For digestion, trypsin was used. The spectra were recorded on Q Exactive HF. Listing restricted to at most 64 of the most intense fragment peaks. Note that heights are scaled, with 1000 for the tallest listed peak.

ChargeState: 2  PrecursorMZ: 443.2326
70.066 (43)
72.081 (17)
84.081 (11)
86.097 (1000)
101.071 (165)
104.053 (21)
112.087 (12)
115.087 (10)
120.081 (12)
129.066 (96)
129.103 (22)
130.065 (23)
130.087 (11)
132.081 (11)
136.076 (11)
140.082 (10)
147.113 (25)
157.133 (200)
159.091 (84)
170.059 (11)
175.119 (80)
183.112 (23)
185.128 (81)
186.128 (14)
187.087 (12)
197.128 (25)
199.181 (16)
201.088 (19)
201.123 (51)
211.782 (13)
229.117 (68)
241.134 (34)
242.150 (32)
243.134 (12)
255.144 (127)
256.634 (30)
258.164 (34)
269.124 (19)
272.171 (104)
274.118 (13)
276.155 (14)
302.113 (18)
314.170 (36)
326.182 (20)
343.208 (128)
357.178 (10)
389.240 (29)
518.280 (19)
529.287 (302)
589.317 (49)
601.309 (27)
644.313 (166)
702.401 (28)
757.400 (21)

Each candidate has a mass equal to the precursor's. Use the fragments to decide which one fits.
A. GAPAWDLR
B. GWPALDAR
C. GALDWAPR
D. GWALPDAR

(C)
b and y ions with a match: 4 for A, 1 for B, 9 for C and 1 for D.

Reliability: very high
Peak identities: 70.07 [Imm-P]; 86.10 [Imm-L/I]; 101.07 [a2]; 112.09 [Imm-R-NH3]; 129.07 [b2]; 157.13 [internal-AL-CO]; 159.09 [Imm-W]; 175.12 [y1]; 185.13 [internal-AL]; 201.12 [internal-LD-CO]; 229.12 [internal-LD]; 242.15 [b3]; 255.14 [y2-NH3]; 256.63 [y4-NH3++]; 272.17 [y2]; 274.12 [internal-DW-CO]; 302.11 [internal-DW]; 326.18 [y3-NH3]; 343.21 [y3]; 357.18 [b4]; 529.29 [y4]; 644.31 [y5]; 757.40 [y6]